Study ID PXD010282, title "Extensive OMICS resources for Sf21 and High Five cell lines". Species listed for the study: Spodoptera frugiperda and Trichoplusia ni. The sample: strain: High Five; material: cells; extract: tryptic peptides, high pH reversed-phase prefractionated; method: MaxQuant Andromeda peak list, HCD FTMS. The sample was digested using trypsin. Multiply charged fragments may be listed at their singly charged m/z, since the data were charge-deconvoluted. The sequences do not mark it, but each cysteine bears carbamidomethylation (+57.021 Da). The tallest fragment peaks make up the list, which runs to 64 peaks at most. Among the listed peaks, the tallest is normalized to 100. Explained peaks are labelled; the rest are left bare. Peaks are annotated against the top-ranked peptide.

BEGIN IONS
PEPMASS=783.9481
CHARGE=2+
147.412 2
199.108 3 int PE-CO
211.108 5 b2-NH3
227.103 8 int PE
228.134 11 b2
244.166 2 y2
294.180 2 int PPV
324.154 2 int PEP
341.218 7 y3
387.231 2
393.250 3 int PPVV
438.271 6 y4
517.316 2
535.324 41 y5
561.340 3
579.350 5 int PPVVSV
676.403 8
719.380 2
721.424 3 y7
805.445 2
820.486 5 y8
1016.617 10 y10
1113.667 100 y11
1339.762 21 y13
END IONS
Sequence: VQPEPPVVSVPPPPK [99%]
Modifications: none
Molecular formula: C74H119N17O20
Theoretical neutral mass: 1565.8817 Da
Mass error: -0.1 ppm
Protein: La-related protein 1-like (LOC113508673, A0A7E5X2W4)
Position in protein: 190-204
Taxon: Trichoplusia ni
Observed mass: 1565.882 Da
Stretches of unproven order: V1-Q2, P3-E4, P6-V7, S9-V10, P14-K15